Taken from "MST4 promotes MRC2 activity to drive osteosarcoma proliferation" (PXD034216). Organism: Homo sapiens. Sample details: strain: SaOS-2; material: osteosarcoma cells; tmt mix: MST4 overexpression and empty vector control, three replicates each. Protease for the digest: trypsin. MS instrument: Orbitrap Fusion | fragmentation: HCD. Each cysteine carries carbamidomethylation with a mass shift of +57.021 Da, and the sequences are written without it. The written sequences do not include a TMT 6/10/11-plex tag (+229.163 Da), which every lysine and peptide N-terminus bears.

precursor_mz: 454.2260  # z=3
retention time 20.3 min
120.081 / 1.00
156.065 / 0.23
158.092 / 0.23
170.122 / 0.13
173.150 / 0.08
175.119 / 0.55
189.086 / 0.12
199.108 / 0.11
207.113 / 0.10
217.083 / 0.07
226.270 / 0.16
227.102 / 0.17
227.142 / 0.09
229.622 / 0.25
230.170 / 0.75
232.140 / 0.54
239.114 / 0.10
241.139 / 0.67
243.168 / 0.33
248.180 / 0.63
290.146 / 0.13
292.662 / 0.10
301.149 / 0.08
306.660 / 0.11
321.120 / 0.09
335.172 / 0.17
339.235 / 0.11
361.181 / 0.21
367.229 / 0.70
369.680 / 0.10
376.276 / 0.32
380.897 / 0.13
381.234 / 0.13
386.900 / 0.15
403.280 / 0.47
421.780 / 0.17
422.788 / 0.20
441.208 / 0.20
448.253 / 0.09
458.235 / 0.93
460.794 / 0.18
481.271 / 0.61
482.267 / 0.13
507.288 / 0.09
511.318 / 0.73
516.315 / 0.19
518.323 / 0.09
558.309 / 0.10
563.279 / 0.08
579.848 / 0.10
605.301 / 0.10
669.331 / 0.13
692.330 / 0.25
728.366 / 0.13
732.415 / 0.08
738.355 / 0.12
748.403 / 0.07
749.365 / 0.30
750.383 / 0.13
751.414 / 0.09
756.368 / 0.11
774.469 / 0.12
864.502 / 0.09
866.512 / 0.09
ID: HNMGSFPEGR 0.99
Explained intensity: 57%
Backbone bonds with an ion: 9 of 9
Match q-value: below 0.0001
Protein match: RNA-binding protein 12B (RBM12B, Q8IXT5)
Observed mass: 1359.656 Da
Stretches of unproven order: none
Identified fragments: 120.081 imm. F; 158.092 y1-NH3; 175.119 y1; 199.108 internal PE-CO; 227.102 internal PE; 229.622 y4²⁺; 230.170 cleaved tag; 232.140 y2; 241.139 b2²⁺; 306.660 b3²⁺; 335.172 b4²⁺; 339.235 a1; 361.181 y3; 367.229 b1; 369.680 b5-H2O²⁺; 441.208 y4-NH3; 458.235 y4; 481.271 b2; 605.301 y5; 669.331 b4; 692.330 y6; 728.366 a5; 738.355 b5-H2O; 749.365 y7; 756.368 b5